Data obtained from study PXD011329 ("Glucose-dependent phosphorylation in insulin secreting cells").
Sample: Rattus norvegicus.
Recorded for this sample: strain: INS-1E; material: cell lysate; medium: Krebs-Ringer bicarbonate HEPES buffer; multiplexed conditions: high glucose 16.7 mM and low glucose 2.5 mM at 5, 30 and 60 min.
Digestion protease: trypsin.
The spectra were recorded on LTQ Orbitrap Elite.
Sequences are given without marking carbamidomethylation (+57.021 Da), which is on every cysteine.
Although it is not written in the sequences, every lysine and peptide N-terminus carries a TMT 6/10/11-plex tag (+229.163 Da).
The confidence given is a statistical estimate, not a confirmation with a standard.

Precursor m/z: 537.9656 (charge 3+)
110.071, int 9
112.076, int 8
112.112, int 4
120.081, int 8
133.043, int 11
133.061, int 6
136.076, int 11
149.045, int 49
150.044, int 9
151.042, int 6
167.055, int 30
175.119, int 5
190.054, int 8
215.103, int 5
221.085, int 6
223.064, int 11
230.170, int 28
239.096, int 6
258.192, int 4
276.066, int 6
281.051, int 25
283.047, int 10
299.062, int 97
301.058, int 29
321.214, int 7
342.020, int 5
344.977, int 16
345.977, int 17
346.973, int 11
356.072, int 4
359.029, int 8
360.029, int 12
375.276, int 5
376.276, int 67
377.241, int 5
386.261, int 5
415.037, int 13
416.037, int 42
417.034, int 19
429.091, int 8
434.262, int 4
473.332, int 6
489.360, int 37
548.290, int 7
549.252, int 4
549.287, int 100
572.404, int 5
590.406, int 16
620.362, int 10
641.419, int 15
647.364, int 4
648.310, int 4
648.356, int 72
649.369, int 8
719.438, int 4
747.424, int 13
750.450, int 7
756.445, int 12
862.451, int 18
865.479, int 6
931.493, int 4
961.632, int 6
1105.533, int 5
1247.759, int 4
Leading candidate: FGDVVDCTLK (almost certain, 99%)
Modified residues: only the fixed ones
Molecular formula: C66[13C]8H120N14[15N]2O21S
Mass error: +0.4 ppm
Explained intensity: 39%
Precursor neutral mass: 1610.875 Da
Order not fixed by the main ion series: none
Fragment matches: 376.276 -> y1, 489.360 -> y2, 590.406 -> y3, 377.241 -> b1, 434.262 -> b2, 549.287 -> b3, 648.356 -> b4, 747.424 -> b5, 862.451 -> b6, 620.362 -> a4, 120.081 -> Imm-F, 133.043 -> Imm-C(cam), 230.170 -> cleaved tag